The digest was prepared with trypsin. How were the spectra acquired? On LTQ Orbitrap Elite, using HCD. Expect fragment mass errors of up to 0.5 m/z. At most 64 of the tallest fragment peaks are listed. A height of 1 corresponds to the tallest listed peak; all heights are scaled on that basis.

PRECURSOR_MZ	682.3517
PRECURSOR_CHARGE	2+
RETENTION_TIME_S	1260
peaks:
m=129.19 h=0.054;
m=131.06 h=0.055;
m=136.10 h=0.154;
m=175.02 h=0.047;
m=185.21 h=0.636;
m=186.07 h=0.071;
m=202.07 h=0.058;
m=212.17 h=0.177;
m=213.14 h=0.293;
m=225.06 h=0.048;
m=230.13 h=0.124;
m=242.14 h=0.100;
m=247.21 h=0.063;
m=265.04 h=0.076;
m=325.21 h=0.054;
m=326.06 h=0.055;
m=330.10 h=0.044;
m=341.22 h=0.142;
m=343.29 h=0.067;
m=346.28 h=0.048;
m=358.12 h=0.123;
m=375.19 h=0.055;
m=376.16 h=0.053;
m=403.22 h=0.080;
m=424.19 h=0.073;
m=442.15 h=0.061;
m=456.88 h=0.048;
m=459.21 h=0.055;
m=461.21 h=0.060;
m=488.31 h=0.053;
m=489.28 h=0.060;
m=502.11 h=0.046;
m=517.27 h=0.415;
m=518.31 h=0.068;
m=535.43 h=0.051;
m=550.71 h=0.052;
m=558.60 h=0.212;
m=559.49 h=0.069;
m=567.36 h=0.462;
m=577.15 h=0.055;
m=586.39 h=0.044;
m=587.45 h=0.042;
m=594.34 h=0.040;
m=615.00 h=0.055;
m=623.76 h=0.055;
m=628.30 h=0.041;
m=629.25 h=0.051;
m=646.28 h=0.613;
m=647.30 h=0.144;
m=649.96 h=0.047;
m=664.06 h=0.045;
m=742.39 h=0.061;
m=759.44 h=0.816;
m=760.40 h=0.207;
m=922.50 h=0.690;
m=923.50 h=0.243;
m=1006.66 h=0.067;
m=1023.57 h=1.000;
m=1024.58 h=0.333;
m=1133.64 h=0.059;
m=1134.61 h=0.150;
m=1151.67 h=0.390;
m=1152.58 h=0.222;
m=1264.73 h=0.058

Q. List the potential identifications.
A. VLQTYIENNNR, very high, 99%

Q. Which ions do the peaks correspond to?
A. 1023.57 -> y8, 759.44 -> y6, 922.50 -> y7, 185.21 -> a2, 646.28 -> y5, 567.36 -> y9-H2O²⁺, 517.27 -> y4, 1151.67 -> y9, 1024.58 -> y8 M+1, 213.14 -> b2, 923.50 -> y7 M+1, 1152.58 -> y9 M+1, 760.40 -> y6 M+1, 136.10 -> immonium Y, 1134.61 -> y9-NH3, 647.30 -> y5 M+1, 341.22 -> b3, 403.22 -> y3, 424.19 -> b4-H2O, 518.31 -> y4 M+1, 442.15 -> b4, 742.39 -> y6-NH3, 1133.64 -> y9-H2O, 1264.73 -> y10, 629.25 -> y5-NH3, 175.02 -> y1, 628.30 -> y5-H2O

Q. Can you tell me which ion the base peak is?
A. It is y8 at m/z 1023.57: the last 8 residues (TYIENNNR), charge 1+.